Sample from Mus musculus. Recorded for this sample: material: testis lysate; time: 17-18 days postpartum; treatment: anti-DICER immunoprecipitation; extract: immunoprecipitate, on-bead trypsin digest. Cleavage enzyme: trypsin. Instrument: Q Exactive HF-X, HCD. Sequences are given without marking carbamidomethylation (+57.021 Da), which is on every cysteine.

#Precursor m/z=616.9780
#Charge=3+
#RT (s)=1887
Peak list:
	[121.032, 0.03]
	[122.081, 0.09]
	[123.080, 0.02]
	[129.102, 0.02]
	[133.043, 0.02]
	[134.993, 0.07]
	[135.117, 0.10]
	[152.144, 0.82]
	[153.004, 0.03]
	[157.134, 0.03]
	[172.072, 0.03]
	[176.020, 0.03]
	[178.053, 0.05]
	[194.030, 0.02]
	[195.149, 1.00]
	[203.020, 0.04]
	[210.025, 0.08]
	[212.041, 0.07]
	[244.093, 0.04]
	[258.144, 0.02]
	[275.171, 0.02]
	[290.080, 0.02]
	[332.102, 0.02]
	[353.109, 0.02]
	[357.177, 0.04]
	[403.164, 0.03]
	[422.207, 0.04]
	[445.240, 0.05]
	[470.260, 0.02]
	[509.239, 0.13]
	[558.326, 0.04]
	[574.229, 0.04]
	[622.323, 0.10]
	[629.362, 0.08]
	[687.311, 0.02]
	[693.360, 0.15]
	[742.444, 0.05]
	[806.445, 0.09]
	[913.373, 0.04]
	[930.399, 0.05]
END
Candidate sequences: {"GNCEIINELLAISM[Oxidation]QK": "99%"}
Calculated mass: 1847.9121 Da; Intensity explained: 30%; Backbone bonds with an ion: 11 of 15; Protein: SHC SH2 domain-binding protein 1 (Shcbp1, Q9Z179); Protein positions: 607-622; Stretches of unproven order: G1-N2, E4-I5, N7-E8, Q15-K16
Assigned peaks: 129.102 y_1-H2O, 133.043 immonium C(cam), 172.072 b_2, 258.144 y_2-NH3, 275.171 y_2, 332.102 b_3, 357.177 internal INE, 403.164 internal CEI, 422.207 y_3, 445.240 y_4-CH4SO, 470.260 internal EIIN, 509.239 y_4, 558.326 y_5-CH4SO, 574.229 b_5, 622.323 y_5, 629.362 y_6-CH4SO, 687.311 b_6, 693.360 y_6, 742.444 y_7-CH4SO, 806.445 y_7, 913.373 b_8-NH3, 930.399 b_8